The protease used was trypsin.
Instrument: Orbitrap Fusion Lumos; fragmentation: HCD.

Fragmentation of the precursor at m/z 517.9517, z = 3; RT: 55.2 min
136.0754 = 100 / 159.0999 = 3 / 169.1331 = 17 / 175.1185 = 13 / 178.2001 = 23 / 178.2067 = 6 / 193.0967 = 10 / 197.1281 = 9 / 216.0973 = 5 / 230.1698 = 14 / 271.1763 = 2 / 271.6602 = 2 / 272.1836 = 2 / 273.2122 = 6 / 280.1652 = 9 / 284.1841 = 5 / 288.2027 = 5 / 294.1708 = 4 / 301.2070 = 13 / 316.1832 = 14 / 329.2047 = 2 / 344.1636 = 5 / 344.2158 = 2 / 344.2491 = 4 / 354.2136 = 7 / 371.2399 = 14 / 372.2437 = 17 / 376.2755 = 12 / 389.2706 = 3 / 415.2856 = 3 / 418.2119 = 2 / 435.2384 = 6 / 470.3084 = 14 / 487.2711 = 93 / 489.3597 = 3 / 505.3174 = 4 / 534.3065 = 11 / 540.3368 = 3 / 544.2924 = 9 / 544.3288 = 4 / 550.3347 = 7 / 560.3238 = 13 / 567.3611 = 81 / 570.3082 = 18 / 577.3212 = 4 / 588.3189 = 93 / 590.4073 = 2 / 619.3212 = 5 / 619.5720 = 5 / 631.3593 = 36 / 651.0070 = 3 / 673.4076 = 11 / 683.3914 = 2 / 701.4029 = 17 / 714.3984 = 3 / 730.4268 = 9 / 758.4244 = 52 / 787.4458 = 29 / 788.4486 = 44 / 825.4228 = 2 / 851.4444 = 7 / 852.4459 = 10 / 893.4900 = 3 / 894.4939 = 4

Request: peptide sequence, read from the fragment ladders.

The precursor at m/z 517.9517, charge 3+, has a neutral mass of 1550.833 Da.

y fragments, read from the C-terminus, starting with one water and one proton (19.018):
y1 175.1185: +156.1007 = R
y2 288.2027: +113.0842 = L/I
y3 435.2384: +147.0357 = M(+15.99)
y4 534.3065: +99.0681 = V
y5 631.3593: +97.0528 = P
y7 851.4444: +220.0851 = perhaps G + Y (order unknown)
MH+ minus the last y ion: 700.40 = an unresolved gap

In the b series, reading runs from the N-terminus and begins at a proton (1.007):
b1 301.2070: +300.1997 = A with the terminal +229.16
b2 372.2437: +71.0367 = A
b3 487.2711: +115.0274 = D
b4 588.3189: +101.0478 = T
b5 701.4029: +113.0840 = L/I
b6 758.4244: +57.0215 = G

Given the precursor mass, the b ion at 758.4244 and the y ion at 631.3593 break bonds that are 163.06 apart: Y

Spectrum assigned to (tmt)-AADTIGYPVM(ox)IR (calc. 1550.833 Da). Note that the steps do not separate L from I.

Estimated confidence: almost certain
What each peak is: {"Imm-Y": 136.08, "int. PV-CO": 169.13, "y1": 175.12, "int. PV": 197.13, "cleaved tag": 230.17, "y2-NH3": 271.18, "a1": 273.21, "y5-CH4SO^2": 284.18, "y2": 288.20, "b1": 301.21, "y5^2": 316.18, "int. PVM(ox)": 344.16, "a2": 344.25, "y3-CH4SO": 371.24, "b2": 372.24, "y3-NH3": 418.21, "y3": 435.24, "y4-CH4SO": 470.31, "b3": 487.27, "y4": 534.31, "a4": 560.32, "y5-CH4SO": 567.36, "b4-H2O": 570.31, "b4": 588.32, "y5": 631.36, "a5": 673.41, "b5-H2O": 683.39, "b5": 701.40, "a6": 730.43, "b6": 758.42, "y7-CH4SO": 787.45, "y7": 851.44}